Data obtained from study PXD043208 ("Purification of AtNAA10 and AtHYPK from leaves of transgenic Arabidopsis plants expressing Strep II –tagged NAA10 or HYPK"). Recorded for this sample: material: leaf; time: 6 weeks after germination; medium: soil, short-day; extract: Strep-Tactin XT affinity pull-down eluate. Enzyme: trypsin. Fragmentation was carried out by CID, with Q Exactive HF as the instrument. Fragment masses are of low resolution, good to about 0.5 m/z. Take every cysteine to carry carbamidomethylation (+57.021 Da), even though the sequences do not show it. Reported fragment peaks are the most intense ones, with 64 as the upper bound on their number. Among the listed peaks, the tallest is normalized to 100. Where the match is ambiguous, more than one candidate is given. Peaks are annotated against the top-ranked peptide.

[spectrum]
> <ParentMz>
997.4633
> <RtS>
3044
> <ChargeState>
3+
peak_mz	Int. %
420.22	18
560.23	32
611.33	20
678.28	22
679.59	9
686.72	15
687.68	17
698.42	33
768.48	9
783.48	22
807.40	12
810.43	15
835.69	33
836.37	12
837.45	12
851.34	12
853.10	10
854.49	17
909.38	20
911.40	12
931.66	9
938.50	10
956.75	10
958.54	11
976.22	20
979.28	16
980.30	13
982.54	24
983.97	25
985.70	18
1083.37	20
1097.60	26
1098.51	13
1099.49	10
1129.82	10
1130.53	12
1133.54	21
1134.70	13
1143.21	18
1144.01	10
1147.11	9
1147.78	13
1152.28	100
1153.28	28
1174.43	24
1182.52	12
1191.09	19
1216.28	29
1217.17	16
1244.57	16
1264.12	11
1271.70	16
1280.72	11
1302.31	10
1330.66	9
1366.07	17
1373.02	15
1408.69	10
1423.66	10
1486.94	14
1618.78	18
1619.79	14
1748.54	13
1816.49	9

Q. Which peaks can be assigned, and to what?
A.
ion	m/z
b5+	560.23
y4+	611.33
y5+	698.42
b7-H2O+	807.40
y6+	835.69
y20+++	854.49
y14++	909.38
b16-H2O++	938.50
y7+	982.54
y17++	1083.37
y8+	1097.60
y8+ iso1	1098.51
y18-H2O++	1143.21
b19++	1147.11
y18++	1152.28
y19++	1216.28
y9+	1244.57
y20++	1280.72
y22++	1366.07
b23++	1408.69
b14+	1618.78
b14+ iso1	1619.79

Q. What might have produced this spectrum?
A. {"FLAVEKHYADISEDQFDFHSYCLR": "high, 99%"}

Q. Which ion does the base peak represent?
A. The peak at m/z 1152.28 is assigned to y18++, which represents the last 18 residues (HYADISEDQFDFHSYCLR), charge 2+.

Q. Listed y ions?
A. y4, y5, y6, y7, y8, y9, y14, y17, y18, y19, y20 and y22.

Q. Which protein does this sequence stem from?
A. N-terminal acetyltransferase A complex auxiliary subunit NAA15 (NAA15, Q8VZM1), residues 513 to 536; the same sequence is also encoded elsewhere (other genes: 2).